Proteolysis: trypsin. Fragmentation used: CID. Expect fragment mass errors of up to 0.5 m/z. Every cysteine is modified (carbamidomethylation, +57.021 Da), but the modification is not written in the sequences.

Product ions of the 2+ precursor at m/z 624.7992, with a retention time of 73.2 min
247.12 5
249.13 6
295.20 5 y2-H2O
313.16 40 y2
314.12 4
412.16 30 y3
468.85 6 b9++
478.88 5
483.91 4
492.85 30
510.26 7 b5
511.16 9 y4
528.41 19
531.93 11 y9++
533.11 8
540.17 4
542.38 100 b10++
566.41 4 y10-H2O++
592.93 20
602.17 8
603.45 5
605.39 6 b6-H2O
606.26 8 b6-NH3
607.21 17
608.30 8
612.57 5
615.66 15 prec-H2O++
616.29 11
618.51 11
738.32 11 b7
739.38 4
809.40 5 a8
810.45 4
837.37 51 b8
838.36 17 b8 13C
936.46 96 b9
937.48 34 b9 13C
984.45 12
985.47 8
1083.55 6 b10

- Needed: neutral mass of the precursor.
  1247.584 Da, obtained as 2 × (m/z − 1.00728).

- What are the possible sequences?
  {"VSDHALDVVM(+15.99)F": "very high, 99%"}